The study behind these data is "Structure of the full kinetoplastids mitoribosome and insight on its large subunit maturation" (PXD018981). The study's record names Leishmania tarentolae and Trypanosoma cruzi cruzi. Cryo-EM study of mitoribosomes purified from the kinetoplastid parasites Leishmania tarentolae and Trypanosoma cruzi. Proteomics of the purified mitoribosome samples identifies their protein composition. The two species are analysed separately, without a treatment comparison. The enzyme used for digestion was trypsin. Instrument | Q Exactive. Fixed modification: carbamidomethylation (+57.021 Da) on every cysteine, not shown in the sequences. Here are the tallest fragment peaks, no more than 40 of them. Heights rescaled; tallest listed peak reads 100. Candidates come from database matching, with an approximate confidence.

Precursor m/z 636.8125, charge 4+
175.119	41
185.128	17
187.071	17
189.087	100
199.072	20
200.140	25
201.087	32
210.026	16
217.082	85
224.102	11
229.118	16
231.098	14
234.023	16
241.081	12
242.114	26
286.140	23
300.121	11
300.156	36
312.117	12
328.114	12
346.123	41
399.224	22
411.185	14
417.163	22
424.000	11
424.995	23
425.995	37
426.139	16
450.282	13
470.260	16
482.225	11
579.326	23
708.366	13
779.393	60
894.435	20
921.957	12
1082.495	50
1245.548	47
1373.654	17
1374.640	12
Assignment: ATSEEALDAVLAKYGMDAEEFKR, probability 99%
Molecular formula: C110H174N28O39S
Theoretical neutral mass: 2543.2214 Da
Matched intensity: 41%
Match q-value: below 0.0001
Taxon: Leishmania tarentolae
Precursor neutral mass: 2543.221 Da
Peak identities:
175.119	41 [y1]
185.128	17 [unknown]
187.071	17 [unknown]
189.087	100 [unknown]
199.072	20 [unknown]
200.140	25 [unknown]
201.087	32 [unknown]
210.026	16 [unknown]
217.082	85 [unknown]
224.102	11 [unknown]
229.118	16 [unknown]
231.098	14 [unknown]
234.023	16 [unknown]
241.081	12 [unknown]
242.114	26 [b3-H2O]
286.140	23 [DAV internal]
300.121	11 [unknown]
300.156	36 [ALD internal]
312.117	12 [unknown]
328.114	12 [SEE-H2O internal]
346.123	41 [SEE internal]
399.224	22 [LDAV internal]
411.185	14 [unknown]
417.163	22 [SEEA internal]
424.000	11 [unknown]
424.995	23 [unknown]
425.995	37 [unknown]
426.139	16 [unknown]
450.282	13 [y3]
470.260	16 [unknown]
482.225	11 [unknown]
579.326	23 [y4]
708.366	13 [y5]
779.393	60 [unknown]
894.435	20 [y7]
921.957	12 [y16++]
1082.495	50 [y9]
1245.548	47 [y10]
1373.654	17 [y11]
1374.640	12 [unknown]